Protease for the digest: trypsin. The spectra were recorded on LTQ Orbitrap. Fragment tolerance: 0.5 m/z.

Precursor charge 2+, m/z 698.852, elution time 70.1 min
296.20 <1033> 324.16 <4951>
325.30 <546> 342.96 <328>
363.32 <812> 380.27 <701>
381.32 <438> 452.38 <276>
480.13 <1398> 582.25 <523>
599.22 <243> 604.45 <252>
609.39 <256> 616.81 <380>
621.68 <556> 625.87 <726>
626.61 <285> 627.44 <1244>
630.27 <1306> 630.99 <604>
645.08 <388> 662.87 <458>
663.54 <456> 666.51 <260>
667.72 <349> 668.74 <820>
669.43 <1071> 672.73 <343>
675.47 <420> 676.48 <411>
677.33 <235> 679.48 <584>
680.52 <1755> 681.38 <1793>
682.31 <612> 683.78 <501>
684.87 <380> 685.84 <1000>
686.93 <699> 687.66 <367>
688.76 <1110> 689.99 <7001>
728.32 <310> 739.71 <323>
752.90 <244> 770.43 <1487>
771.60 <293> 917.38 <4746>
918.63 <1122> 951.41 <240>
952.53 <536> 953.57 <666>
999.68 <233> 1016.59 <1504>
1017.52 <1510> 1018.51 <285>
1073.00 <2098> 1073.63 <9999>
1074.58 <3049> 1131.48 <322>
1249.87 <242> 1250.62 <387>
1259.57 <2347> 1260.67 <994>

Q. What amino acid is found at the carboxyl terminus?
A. Lysine, written K.

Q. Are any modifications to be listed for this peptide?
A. Yes. Modification list: a heavy SILAC label on K12.

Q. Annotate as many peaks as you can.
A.
a(2) 296.20
b(2) 324.16
b(3)-H2O or y(3)-NH3 363.32
y(3) 380.27
b(4) 480.13
y(5) 582.25
a(5) 599.22
b(5)-H2O 609.39
b(5) 627.44
y(11)^2+ 630.27
y(6) 669.43
precursor-H2O^2+ 689.99
b(6) 728.32
y(7) 770.43
y(7) isotope 771.60
y(8) 917.38
y(9) 1016.59
b(9) 1017.52
b(9) isotope 1018.51
y(10) 1073.63
y(10) isotope 1074.58
b(10) 1131.48
y(11) 1259.57
y(11) isotope 1260.67

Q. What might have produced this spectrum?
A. HWGVFTSSDNLK(+6.02)
Estimated probability: 99%
Alternative assignments: none in contention

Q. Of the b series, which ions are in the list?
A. b2, b4, b5, b6, b9 and b10.

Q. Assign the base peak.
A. Ion: y(10). m/z: 1073.63. Corresponds to the last 10 residues (GVFTSSDNLK), charge 1+.

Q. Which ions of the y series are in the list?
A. y3, y5, y6, y7, y8, y9, y10 and y11.

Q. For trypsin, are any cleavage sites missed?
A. None present.